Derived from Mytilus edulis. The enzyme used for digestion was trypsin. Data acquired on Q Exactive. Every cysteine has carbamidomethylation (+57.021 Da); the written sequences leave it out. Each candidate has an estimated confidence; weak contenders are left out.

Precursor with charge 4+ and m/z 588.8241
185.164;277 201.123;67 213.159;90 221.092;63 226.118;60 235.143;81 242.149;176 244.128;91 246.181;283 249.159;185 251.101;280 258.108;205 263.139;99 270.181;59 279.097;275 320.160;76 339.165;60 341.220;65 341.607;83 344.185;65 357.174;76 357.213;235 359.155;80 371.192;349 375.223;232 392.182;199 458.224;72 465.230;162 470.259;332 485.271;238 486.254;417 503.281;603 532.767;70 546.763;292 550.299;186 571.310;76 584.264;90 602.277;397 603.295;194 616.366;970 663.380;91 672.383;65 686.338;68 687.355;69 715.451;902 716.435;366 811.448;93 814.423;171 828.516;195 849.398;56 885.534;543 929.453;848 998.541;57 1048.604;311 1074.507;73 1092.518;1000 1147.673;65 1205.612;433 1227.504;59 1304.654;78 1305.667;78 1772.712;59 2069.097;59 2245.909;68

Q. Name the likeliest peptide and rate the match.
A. SGVDKDIVDYIVYGIVIQEVK
Probability: 99%

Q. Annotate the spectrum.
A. 1092.518: b10, 616.366: y5, 929.453: b9, 503.281: y4, 885.534: y8, 1205.612: b11, 486.254: y4-NH3, 602.277: b6, 371.192: internal-IQE, 470.259: internal-VIQE, 1048.604: y9, 546.763: b10^2+, 246.181: y2, 251.101: internal-DY-CO, 185.164: internal-IV-CO, 279.097: internal-DY, 485.271: y4-H2O, 357.213: y3-H2O, 375.223: y3, 258.108: internal-QE, 392.182: internal-DYI, 828.516: y7, 242.149: internal-IQ, 814.423: b8, 465.230: b9^2+, 263.139: internal-VY, 244.128: b3, 213.159: internal-IV, 584.264: b6-H2O, 235.143: internal-VY-CO, 359.155: b4, 357.174: internal-QEV, 320.160: internal-VYG, 1074.507: b10-H2O, 458.224: internal-VDKD, 341.220: internal-VIQ, 1147.673: y10, 221.092: internal-YG, 226.118: b3-H2O, 339.165: internal-QEV-H2O, 270.181: internal-GIV

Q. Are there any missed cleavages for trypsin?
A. 1; cleavage was missed after K5.

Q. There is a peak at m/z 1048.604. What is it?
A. The peak at m/z 1048.604 is the ion y9, which here means the last 9 residues (YGIVIQEVK), charge 1+.